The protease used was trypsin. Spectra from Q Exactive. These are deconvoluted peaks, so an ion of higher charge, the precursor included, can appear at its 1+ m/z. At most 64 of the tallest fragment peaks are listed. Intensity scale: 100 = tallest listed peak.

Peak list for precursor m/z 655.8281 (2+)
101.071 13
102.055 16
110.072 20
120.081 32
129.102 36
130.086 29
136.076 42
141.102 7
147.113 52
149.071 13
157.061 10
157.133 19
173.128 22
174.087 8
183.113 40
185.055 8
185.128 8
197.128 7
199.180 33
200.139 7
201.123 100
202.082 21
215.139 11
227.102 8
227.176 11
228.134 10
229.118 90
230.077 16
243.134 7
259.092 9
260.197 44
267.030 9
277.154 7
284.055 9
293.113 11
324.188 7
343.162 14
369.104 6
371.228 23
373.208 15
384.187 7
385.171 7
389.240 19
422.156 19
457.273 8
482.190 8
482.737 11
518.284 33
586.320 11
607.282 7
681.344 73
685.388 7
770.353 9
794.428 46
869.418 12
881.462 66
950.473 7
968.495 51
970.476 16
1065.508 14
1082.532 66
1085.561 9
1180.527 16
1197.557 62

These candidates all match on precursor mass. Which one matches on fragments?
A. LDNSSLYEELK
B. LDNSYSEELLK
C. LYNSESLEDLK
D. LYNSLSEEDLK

LDNSSLYEELK, candidate A.

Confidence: almost certain
Annotated peaks:
immonium E: 102.055
y1-H2O: 129.102
y1-NH3: 130.086
immonium Y: 136.076
y1: 147.113
int. NS-CO: 174.087
a2: 201.123
int. NS: 202.082
int. EL-CO: 215.139
b2: 229.118
int. DN: 230.077
int. EL: 243.134
int. EE: 259.092
y2: 260.197
int. LY: 277.154
int. YE: 293.113
b3: 343.162
y3-H2O: 371.228
y3: 389.240
int. YEE: 422.156
y4: 518.284
y5: 681.344
y6: 794.428
y7: 881.462
y8-H2O: 950.473
y8: 968.495
y9-NH3: 1065.508
y9: 1082.532
y10-NH3: 1180.527
y10: 1197.557